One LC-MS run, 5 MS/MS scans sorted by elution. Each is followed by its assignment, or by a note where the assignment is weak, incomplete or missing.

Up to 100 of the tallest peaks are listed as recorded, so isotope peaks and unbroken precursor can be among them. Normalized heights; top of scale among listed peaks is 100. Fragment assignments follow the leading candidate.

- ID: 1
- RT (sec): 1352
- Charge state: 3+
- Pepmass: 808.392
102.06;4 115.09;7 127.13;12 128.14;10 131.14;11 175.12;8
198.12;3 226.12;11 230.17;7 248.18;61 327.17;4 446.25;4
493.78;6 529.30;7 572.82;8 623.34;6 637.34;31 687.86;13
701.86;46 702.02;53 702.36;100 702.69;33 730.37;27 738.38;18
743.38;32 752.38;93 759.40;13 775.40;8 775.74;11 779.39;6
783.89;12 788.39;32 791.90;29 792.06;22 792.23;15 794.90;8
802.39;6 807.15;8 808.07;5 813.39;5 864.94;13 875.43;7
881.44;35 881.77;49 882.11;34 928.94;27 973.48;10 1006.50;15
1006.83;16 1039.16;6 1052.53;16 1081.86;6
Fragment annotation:
y1: 175.12
b2: 446.25
b7++: 493.78
b8++: 529.30
b9++: 572.82
b10++: 637.34
b11++: 701.86
b12++: 752.38
b14++: 864.94
b12-H2O++: 743.38
b13-H2O++: 791.90
internal TPQ: 327.17
Imm-E: 102.06
whole tag: 230.17
reporter: 127.13
reporter: 128.14
reporter: 131.14
Assignment: [+229.1629]-TDRVGVEASEETPQTSSSSAR
Est. probability: 0.85
Other possibilities: anything else (0.15)
Cleavages seen: 9 of 20 | Residues the ladder does not order: T1-D2, R3-E7, P13-Q14, T15-A20

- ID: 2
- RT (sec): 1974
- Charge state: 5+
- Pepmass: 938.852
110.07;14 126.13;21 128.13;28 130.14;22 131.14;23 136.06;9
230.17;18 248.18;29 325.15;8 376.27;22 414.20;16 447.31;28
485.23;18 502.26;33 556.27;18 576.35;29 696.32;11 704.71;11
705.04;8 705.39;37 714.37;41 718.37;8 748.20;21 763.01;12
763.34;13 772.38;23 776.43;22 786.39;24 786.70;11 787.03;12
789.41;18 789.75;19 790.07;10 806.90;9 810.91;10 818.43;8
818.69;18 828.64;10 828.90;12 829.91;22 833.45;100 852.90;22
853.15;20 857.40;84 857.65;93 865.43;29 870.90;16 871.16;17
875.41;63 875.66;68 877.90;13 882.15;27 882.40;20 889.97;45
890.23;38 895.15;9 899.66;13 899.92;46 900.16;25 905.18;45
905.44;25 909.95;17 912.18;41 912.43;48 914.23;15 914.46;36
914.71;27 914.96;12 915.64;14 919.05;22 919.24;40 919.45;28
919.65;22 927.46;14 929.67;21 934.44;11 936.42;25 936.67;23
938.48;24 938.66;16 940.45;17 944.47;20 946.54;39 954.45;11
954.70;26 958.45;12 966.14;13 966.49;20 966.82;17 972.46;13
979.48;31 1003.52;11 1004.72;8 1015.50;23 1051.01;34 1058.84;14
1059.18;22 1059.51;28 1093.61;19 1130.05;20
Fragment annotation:
y1: 376.27
y2: 447.31
y3: 576.35
y4: 705.39
y5: 776.43
y6: 833.45
y7: 946.54
y8: 1093.61
b6: 1003.52
b6++: 502.26
b11++: 772.38
b16+++: 789.41
Imm-H: 110.07
whole tag: 230.17
reporter: 126.13
reporter: 128.13
reporter: 130.14
reporter: 131.14
b16+++ isotope: 789.75
Assignment: [+229.1629]-DRVHHEPQLSDK[+229.1629]VHNDAQS[+79.9663]FDYDHDAFLGAEEAK[+229.1629] at M+2
Est. probability: 0.45
Other possibilities: [+229.1629]-DRVHHEPQLSDK[+229.1629]VHN[+0.9840]DAQS[+79.9663]FDYDHDAFLGAEEAK[+229.1629] at M+1 (0.20); [+229.1629]-DRVHHEPQLS[+79.9663]DK[+229.1629]VHNDAQSFDYDHDAFLGAEEAK[+229.1629] at M+2 (0.15); [+229.1629]-DRVHHEPQLSDK[+229.1629]VHNDAQ[+0.9840]S[+79.9663]FDYDHDAFLGAEEAK[+229.1629] at M+1 (0.05); anything else (0.15)

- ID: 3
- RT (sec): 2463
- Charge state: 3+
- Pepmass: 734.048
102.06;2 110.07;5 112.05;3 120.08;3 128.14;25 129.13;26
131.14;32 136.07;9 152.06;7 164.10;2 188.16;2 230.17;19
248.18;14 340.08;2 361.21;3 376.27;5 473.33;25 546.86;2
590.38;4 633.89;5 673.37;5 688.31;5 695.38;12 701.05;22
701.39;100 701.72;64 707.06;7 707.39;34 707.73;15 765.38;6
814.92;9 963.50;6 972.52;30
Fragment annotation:
y1: 376.27
y2: 473.33
y5++: 546.86
y6++: 590.38
y7++: 633.89
b1: 361.21
b4-H3PO4: 688.31
b9-H3PO4++: 765.38
b10-H3PO4++: 814.92
p-H3PO4+++: 701.05
internal SSK[+229.1629]Y: 695.38
Imm-E: 102.06
Imm-F: 120.08
whole tag: 230.17
reporter: 128.14
reporter: 129.13
reporter: 131.14
p-H3PO4+++ isotope: 701.39
p-H3PO4+++ 2nd isotope: 701.72
Assignment: [+229.1629]-MEES[+79.9663]FSSK[+229.1629]YVPK[+229.1629] at M+1
Est. probability: 0.90
Other possibilities: [+229.1629]-MEESFS[+79.9663]SK[+229.1629]YVPK[+229.1629] at M+1 (0.05)
Cleavages seen: 6 of 11 | Residues the ladder does not order: E2-F5, K8-V10

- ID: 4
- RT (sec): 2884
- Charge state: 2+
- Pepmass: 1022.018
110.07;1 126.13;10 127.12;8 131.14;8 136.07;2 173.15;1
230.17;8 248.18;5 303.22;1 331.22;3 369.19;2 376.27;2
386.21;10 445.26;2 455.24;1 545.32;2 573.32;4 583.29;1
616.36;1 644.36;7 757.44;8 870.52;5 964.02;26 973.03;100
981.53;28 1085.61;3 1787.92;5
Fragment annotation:
y3: 386.21
b1: 331.22
b2: 445.26
b3: 573.32
b4: 644.36
b5: 757.44
b6: 870.52
b8: 1085.61
y3-NH3: 369.19
y4-H3PO4: 455.24
y5-H3PO4: 583.29
a1: 303.22
a3: 545.32
a4: 616.36
whole tag: 230.17
reporter: 126.13
reporter: 127.12
reporter: 131.14
Assignment: [+229.1629]-TNQAILSQLYQS[+79.9663]PNR at M+1
Est. probability: 0.99
Cleavages seen: 8 of 14 | Residues the ladder does not order: S7-Q8, L9-S12, P13-R15

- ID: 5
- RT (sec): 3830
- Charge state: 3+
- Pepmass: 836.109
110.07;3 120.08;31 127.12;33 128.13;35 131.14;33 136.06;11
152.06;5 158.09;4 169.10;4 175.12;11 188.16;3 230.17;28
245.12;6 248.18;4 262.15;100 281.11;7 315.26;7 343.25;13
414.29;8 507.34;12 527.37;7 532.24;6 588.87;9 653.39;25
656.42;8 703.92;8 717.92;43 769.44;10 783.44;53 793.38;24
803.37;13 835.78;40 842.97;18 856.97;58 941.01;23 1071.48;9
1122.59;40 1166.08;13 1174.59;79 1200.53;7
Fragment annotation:
y1: 175.12
y2: 262.15
y7: 793.38
y9: 1071.48
y10: 1200.53
b1: 343.25
b2: 414.29
b3: 527.37
b4: 656.42
b5++: 507.34
b6++: 588.87
b7++: 653.39
b8++: 717.92
b9++: 783.44
b10++: 856.97
b12++: 941.01
b15++: 1122.59
y1-NH3: 158.09
y2-NH3: 245.12
a1: 315.26
p+++: 835.78
internal PA: 169.10
internal PAFTD: 532.24
Imm-F: 120.08
whole tag: 230.17
reporter: 127.12
reporter: 128.13
reporter: 131.14
Assignment: [+229.1629]-LALEK[+229.1629]YEEMFPAFTDSR at M+1
Est. probability: 0.99
Cleavages seen: 13 of 16 | Residues the ladder does not order: P11-A12, F13-D15

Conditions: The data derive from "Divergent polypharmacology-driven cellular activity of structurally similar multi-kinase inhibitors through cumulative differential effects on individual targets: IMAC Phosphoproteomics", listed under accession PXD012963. The material is from Homo sapiens. Experimental condition: strain: NCI-H1155; material: cells; health: lung cancer cell line; dose: 1 µM; time: 3 h; extract: IMAC phosphopeptide enrichment; tmt channels: DMSO vehicle, foretinib, cabozantinib (duplicates each). The peptides result from digestion with trypsin. Acquisition instrument: Q Exactive.